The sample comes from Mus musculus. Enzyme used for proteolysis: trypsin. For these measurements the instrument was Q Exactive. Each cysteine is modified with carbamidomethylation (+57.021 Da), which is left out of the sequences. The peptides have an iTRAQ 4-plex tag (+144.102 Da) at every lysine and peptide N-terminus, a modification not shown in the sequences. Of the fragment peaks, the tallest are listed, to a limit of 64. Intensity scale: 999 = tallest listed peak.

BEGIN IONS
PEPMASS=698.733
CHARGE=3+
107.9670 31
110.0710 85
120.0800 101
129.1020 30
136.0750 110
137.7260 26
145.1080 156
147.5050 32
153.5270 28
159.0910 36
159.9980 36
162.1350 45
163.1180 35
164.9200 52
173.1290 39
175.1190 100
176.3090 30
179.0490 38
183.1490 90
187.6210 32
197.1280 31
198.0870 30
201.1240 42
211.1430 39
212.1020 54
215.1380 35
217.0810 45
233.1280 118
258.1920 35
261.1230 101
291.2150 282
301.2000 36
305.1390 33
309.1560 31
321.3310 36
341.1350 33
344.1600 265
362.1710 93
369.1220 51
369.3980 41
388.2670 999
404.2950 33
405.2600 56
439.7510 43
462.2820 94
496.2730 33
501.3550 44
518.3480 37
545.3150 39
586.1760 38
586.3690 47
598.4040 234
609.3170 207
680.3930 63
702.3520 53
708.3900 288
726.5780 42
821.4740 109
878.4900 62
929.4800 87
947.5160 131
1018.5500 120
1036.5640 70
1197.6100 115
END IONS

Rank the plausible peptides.
* LFGM(+15.99)VLGSAPYTVPLPK (0.99)

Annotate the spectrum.
120.0800  F immonium
136.0750  Y immonium
145.1080  tag ion
173.1290  int(TV-CO)
183.1490  int(PL-CO)
197.1280  int(VP)
201.1240  int(TV)
211.1430  int(PL)
233.1280  int(PY-CO)
258.1920  b1
261.1230  int(PY)
291.2150  y1
344.1600  int(PYT-H2O)
362.1710  int(PYT)
388.2670  y2
405.2600  b2
462.2820  b3
501.3550  y3
598.4040  y4
609.3170  b4
680.3930  a5
708.3900  b5
821.4740  b6
878.4900  b7
947.5160  b8-H2O
1018.5500  b9-H2O
1036.5640  b9

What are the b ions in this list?
b1, b2, b3, b4, b5, b6, b7 and b9.

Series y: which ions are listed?
y1, y2, y3 and y4.